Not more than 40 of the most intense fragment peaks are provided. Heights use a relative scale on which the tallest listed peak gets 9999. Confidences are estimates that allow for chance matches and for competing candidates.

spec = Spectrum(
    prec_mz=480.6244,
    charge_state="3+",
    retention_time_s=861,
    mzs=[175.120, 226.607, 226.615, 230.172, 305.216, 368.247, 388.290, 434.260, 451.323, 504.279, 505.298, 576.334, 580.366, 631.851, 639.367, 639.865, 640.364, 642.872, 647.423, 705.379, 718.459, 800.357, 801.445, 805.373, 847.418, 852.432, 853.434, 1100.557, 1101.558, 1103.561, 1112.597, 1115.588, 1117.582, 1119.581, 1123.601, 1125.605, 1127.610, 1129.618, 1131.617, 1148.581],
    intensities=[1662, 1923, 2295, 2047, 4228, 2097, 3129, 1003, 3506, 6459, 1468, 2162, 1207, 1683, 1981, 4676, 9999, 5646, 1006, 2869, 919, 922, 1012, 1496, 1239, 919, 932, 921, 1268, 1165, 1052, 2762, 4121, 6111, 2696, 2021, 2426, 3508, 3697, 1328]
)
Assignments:
  451.323 y1
  368.247 y4²⁺
  434.260 b1
  505.298 b2
  576.334 b3
  705.379 b4
  647.423 y3-NH3
  718.459 y4-NH3
  305.216 intact tag
Possible sequences:
1) (+304.21)-EAAEAGRK(+304.21) (good)
Bond coverage: 5 of 7
From protein: Unconventional myosin-XVIIIa (Myo18a, Q9JMH9)
Protein positions: 680-687
Observed mass: 1438.851 Da
Residues whose order the peaks leave open: A5-R7

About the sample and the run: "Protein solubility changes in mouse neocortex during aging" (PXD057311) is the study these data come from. Species sampled: Mus musculus. Recorded for this sample: run type: fraction series; material: neocortex; fraction: basic pH fraction 54. Protease used: trypsin. MS instrument: Orbitrap Exploris 480 | fragmentation: HCD.